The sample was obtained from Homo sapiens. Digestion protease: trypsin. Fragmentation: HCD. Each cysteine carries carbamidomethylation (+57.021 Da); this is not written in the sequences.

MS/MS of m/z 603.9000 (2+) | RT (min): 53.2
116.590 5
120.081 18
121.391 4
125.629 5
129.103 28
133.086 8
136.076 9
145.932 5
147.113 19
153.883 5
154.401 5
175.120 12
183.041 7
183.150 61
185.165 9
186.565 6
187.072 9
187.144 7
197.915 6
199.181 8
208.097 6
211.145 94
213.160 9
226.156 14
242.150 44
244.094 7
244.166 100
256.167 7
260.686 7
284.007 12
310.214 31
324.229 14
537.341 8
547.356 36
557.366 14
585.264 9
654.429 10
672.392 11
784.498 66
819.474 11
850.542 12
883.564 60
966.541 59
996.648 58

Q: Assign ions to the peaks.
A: 147.113: y1, 244.166: y2, 557.366: y5, 784.498: y7, 883.564: y8, 996.648: y9, 547.356: y10(2+), 211.145: b2, 324.229: b3, 537.341: b5, 850.542: b8, 129.103: y1-H2O, 226.156: y2-H2O, 183.150: a2, 185.165: internal LV-CO, 213.160: internal LV, 310.214: internal PLV

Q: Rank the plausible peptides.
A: IPLVNISLLPK (90%)